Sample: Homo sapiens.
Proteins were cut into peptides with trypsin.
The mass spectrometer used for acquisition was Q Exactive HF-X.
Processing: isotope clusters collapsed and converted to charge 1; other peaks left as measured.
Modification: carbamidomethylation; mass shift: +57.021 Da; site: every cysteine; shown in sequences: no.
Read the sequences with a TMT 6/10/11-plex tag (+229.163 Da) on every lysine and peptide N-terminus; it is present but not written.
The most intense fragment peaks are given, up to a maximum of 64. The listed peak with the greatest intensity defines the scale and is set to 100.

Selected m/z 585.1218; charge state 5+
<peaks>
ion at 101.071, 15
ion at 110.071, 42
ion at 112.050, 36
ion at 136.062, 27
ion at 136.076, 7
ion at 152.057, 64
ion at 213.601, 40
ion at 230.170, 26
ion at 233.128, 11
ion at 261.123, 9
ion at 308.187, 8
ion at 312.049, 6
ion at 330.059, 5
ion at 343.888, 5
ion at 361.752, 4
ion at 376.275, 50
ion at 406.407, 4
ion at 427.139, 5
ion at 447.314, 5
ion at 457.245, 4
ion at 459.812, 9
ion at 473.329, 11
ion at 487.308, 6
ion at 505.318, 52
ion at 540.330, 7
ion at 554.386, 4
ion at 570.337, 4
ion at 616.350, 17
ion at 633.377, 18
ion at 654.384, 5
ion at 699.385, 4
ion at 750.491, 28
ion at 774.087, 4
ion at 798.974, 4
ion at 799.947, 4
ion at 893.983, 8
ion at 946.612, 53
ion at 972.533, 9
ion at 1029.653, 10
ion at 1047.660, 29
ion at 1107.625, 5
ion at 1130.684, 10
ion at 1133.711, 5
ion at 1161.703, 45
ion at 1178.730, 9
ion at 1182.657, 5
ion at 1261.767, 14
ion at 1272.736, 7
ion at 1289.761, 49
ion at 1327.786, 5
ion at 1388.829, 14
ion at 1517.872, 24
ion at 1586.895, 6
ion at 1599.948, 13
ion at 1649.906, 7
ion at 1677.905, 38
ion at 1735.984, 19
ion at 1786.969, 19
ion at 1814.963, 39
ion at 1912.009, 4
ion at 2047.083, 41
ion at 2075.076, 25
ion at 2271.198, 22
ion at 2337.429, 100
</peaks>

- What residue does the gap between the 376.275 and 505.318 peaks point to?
  The two peaks differ by 129.043; this matches glutamate (E), residue mass 129.043.

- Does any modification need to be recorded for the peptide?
  No, none.

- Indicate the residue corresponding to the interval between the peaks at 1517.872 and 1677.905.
  They sit 160.033 apart, and that matches cysteine (C) with carbamidomethylation (residue mass 160.031).

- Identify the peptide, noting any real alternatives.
  YKPVTNQVECHPYLTQEK, 99%

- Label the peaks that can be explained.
  * 946.612 = b4
* 505.318 = y2
* 376.275 = y1
* 1289.761 = b7
* 1161.703 = b6
* 110.071 = immonium H
* 2047.083 = a13
* 1814.963 = b11
* 1677.905 = b10
* 1047.660 = b5
* 750.491 = b2
* 230.170 = tag ion
* 2075.076 = b13
* 1517.872 = b9
* 2271.198 = b15-18
* 1786.969 = a11
* 633.377 = y3
* 616.350 = y3-17
* 101.071 = immonium Q
* 1388.829 = b8
* 1261.767 = a7
* 233.128 = internal-PY-28
* 1029.653 = b5-18
* 261.123 = internal-PY
* 308.187 = y3-18^2
* 1272.736 = b7-17
* 1649.906 = a10
* 136.076 = immonium Y
* 487.308 = y2-18
* 427.139 = internal-ECH
* 1133.711 = a6
* 1107.625 = y7
* 1912.009 = b12
* 554.386 = internal-KPV

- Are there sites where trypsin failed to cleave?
  It has none.

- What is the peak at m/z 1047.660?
  m/z 1047.660: b5, the first 5 residues (YKPVT), charge 1+.